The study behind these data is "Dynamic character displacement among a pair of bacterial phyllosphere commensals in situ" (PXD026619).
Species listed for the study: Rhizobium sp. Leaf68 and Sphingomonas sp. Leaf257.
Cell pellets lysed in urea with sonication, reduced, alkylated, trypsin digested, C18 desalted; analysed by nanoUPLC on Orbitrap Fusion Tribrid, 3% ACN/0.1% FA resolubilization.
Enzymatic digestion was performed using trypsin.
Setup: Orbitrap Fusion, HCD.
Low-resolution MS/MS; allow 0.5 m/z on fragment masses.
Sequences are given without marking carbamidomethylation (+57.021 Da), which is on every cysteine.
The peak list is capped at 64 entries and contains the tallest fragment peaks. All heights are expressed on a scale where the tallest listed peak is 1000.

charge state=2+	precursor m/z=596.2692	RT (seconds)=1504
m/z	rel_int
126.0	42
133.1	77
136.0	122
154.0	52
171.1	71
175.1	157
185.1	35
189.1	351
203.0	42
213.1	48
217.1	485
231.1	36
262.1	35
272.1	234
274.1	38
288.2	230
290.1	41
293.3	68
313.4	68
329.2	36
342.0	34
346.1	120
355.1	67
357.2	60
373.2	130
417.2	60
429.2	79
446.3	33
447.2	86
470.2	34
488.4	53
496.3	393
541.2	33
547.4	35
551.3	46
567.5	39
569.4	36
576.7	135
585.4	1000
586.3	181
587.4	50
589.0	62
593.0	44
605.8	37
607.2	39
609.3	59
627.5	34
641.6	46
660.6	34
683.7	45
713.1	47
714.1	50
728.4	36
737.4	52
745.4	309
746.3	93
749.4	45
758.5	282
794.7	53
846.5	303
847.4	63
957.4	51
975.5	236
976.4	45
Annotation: y5 = 585.4, b2 = 217.1, a2 = 189.1, y6 = 745.4, y7 = 846.5, y8 = 975.5, y2 = 288.2, y5 iso1 = 586.3, y1 = 175.1, y6^2 = 373.2, b3 = 346.1, y6 iso1 = 746.3, b4 = 447.2, b4-H2O = 429.2, y5^2 = 293.3, y7 iso1 = 847.4, y3 = 417.2, y4 = 488.4, y8-H2O = 957.4, y8 iso1 = 976.4, b5 = 607.2, y6-NH3 = 728.4, y4-H2O = 470.2
Top hit: SEETCPAELR [99%]
Mods: only the fixed ones | Formula: C47H78N14O20S | Precursor error: +0.1 ppm | Explained intensity: 60% | Bond coverage: 8 of 9 | Measured neutral mass: 1190.524 Da